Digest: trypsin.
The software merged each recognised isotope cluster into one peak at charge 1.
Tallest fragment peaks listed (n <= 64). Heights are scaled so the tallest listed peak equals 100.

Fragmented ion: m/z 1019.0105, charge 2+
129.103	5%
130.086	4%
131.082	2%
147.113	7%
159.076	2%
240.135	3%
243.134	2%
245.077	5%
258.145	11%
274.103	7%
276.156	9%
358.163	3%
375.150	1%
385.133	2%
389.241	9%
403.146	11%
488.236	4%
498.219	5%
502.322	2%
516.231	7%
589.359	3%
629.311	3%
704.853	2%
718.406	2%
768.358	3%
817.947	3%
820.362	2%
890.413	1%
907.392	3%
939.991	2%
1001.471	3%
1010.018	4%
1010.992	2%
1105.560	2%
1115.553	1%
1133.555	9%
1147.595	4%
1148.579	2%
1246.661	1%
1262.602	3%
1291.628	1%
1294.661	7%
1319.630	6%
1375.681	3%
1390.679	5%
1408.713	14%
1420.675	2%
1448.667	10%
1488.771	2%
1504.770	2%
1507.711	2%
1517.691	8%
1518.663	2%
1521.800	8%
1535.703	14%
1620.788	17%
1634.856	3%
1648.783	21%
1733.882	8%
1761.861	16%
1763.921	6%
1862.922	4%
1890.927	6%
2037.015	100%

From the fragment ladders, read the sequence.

With a charge of 2+, the precursor at m/z 1019.0105 amounts to 2036.006 Da as a neutral molecule.

y series, C-terminal end first, starting from the mass of water plus a proton (19.018):
y1 147.113: +128.095 = K
y2 276.156: +129.043 = E
y3 389.241: +113.085 = L/I
y4 502.322: +113.081 = L/I
y5 589.359: +87.037 = S
y6 718.406: +129.047 = E
y ion 1147.595: +429.189 = a gap, not read here
y ion 1294.661: +147.066 = F
y ion 1408.713: +114.052 = N
y ion 1521.800: +113.087 = L/I
y ion 1763.921: +242.121 = a gap consistent with E + L/I, or K + N, or N + Q
Last y ion to whole peptide (MH+): 273.09 = a gap consistent with S + W

b series read N-terminus first; origin at a proton (1.007):
b2 159.076: +158.069 = a gap consistent with A + S, or G + T
b3 274.103: +115.027 = D
b4 403.146: +129.043 = E
b5 516.231: +113.085 = L/I
b6 629.311: +113.080 = L/I
b8 890.413: +261.102 = a gap consistent with F + N
b10 1133.555: +243.142 = a gap consistent with R + S
b ion 1319.630: +186.075 = a gap consistent with W, or A + D, or E + G
b ion 1448.667: +129.037 = E
b ion 1535.703: +87.036 = S
b ion 1648.783: +113.080 = L/I
b ion 1761.861: +113.078 = L/I
Last b ion to whole peptide (MH+, less water): 257.14 = a gap consistent with E + K, or R + T

These singly charged ions give only part of the sequence: [158.069]DELLNF[243.142][186.075]ESLLEK. L is written for L/I.

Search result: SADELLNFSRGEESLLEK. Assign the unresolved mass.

- SA: calculated 158.069, observed 158.069
- SR: calculated 243.133, observed 243.142
- GE: calculated 186.064, observed 186.075
Its calculated mass is 2036.006 Da, and the precursor gives 2036.006.

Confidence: very high
Peak assignments: y1 147.11; y2 276.16; y3 389.24; y4 502.32; y5 589.36; y6 718.41; y10 1147.60; y11 1294.66; y12 1408.71; y12(2+) 704.85; y13 1521.80; y14 1634.86; y14(2+) 817.95; y15 1763.92; y16(2+) 939.99; b2 159.08; b3 274.10; b4 403.15; b5 516.23; b6 629.31; b8 890.41; b10 1133.56; b12 1319.63; b13 1448.67; b14 1535.70; b14(2+) 768.36; b15 1648.78; b16 1761.86; b17 1890.93; y1-18 129.10; y1-17 130.09; y2-18 258.15; y12-18 1390.68; y13-17 1504.77; b4-18 385.13; b5-18 498.22; b10-18 1115.55; b14-18 1517.69; b14-17 1518.66; a2 131.08; a4 375.15; a5 488.24; a10 1105.56; a12 1291.63; a13 1420.68; a14 1507.71; a15 1620.79; a16 1733.88; a17 1862.92; precursor-18(2+) 1010.02; precursor 2037.02; int EL 243.13; int DE 245.08; int DEL 358.16